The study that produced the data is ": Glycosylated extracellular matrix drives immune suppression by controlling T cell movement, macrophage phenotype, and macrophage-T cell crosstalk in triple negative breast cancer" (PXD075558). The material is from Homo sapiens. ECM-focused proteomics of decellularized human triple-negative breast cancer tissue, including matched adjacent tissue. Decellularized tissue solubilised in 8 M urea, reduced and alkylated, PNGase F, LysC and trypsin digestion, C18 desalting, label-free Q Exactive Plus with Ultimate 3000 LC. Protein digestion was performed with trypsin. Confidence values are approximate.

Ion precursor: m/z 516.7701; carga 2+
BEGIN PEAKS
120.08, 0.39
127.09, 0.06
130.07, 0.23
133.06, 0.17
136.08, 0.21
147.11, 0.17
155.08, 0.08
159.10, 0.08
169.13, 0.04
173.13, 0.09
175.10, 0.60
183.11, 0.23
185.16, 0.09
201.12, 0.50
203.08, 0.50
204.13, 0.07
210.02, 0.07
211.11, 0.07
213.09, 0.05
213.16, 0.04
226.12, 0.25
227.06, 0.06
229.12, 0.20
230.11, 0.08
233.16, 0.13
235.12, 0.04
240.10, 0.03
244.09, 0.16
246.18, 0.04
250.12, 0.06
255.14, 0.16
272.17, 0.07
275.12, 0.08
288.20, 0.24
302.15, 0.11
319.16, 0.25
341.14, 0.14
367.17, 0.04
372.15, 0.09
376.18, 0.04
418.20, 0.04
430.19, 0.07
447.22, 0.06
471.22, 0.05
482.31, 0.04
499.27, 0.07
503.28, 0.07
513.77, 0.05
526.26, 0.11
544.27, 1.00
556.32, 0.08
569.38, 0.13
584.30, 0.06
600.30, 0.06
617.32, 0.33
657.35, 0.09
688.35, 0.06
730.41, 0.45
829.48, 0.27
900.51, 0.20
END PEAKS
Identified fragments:
- 147.11: y(1)
- 204.13: y(2)
- 319.16: y(3)
- 447.22: y(4)
- 544.27: y(5)
- 657.35: y(6)
- 229.12: b(2)
- 376.18: b(3)
- 430.19: y(4)-NH3
- 526.26: y(5)-H2O
- 211.11: b(2)-H2O
- 201.12: a(2)
- 341.14: PQD internal
- 120.08: imm(F)
Candidate: EVFIPQDGK
Confidence in the match: 99%
Alternative assignments: nothing close
Precursor mass error: -3.0 ppm | Matched intensity: 34% | Backbone bonds with an ion: 7 of 8 | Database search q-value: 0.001 | Source protein: Cysteine--tRNA ligase, cytoplasmic (CARS1, P49589) | Location: 40-48 | Observed mass: 1031.526 Da
Likely co-fragmented peptide: MAVLNEQVK, 2+, precursor 516.28. Ions: b(2) 203.08, y(2) 246.18, b(3) 302.15, y(4) 503.28, y(5) 617.32, y(6) 730.41, y(7) 829.48, y(8) 900.51